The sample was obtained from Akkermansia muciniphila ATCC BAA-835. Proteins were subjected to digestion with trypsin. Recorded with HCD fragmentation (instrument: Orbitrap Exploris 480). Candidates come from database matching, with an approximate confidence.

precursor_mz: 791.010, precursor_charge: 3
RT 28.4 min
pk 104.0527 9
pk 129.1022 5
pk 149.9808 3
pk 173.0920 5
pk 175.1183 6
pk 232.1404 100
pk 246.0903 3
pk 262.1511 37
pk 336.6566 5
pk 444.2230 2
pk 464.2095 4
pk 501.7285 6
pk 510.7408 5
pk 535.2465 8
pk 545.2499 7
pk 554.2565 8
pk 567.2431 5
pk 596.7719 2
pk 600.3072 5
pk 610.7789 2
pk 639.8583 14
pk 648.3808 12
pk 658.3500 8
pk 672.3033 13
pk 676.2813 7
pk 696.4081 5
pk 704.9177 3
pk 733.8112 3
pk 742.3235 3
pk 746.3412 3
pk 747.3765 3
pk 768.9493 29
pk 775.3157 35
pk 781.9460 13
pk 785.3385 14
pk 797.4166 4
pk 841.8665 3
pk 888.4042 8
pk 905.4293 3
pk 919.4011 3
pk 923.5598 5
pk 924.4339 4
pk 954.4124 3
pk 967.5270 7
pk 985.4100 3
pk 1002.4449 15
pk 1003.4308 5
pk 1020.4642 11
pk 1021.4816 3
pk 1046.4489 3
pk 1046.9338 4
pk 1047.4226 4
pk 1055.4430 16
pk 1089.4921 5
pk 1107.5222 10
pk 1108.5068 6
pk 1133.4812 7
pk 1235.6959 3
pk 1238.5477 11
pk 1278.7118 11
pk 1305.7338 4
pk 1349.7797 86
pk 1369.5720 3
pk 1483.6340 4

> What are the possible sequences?
1) GTIRGDFGTDSMMNICHASDSR (confident, 99%)

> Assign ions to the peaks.
262.1511 y2, 775.3157 y7, 1055.4430 b20 2+, 1002.4449 y9, 785.3385 precursor-NH3 3+, 672.3033 y6, 1020.4642 b10, 1238.5477 b12, 1107.5222 b11, 104.0527 imm M, 535.2465 y5, 554.2565 b11 2+, 888.4042 y8, 1133.4812 y10, 545.2499 b11-H2O 2+, 676.2813 y12 2+, 501.7285 y9 2+, 175.1183 y1, 510.7408 b10 2+, 600.3072 b6, 1089.4921 b11-H2O, 336.6566 y6 2+, 567.2431 y10 2+, 464.2095 y4, 1483.6340 b14, 1046.9338 b20-NH3 2+, 1046.4489 b20-H2O 2+, 733.8112 b14-NH3 2+, 246.0903 MN internal, 954.4124 b18 2+, 1369.5720 b13, 742.3235 b14 2+, 747.3765 b7, 985.4100 y9-NH3, 610.7789 b12-H2O 2+, 444.2230 b9-H2O 2+

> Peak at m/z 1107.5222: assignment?
The peak at m/z 1107.5222 is the ion b11, which here means the first 11 residues (GTIRGDFGTDS), charge 1+.

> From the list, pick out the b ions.
b6, b7, b10, b11, b12, b13, b14, b18 and b20.